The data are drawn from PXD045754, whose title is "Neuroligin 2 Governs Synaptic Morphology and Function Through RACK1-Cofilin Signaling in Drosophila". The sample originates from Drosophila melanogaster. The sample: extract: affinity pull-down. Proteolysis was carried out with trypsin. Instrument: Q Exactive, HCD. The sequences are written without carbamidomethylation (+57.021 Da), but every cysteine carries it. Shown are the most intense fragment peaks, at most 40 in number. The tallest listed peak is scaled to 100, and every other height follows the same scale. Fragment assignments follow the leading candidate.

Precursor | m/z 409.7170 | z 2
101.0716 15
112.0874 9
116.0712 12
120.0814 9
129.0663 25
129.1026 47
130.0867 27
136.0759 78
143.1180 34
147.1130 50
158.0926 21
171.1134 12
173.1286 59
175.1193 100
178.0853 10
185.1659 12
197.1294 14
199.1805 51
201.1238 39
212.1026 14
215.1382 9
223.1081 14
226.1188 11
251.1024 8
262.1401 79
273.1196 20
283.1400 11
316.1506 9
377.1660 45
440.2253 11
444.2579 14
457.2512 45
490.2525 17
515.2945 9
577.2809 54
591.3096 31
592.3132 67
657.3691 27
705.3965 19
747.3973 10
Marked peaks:
| m/z | ion |
|---|---|
| 101.0716 | a2 |
| 129.0663 | b2 |
| 129.1026 | y1-H2O |
| 130.0867 | y1-NH3 |
| 147.1130 | y1 |
| 262.1401 | y2 |
| 316.1506 | internal SLN[Deamidated] |
| 377.1660 | y3 |
| 490.2525 | y4 |
| 577.2809 | y5 |
| 747.3973 | y7 |
Best candidate: AGISLN[Deamidated]DK
Estimated probability: 0.99
Other possibilities: -
Mods: deamidation on N6
Chemical formula: C34H59N9O14
Calculated mass: 817.4181 Da
Precursor mass error: +1.6 ppm
Explained intensity: 33%
Cleavages seen: 7 of 7
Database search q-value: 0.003
Order taken from the database: none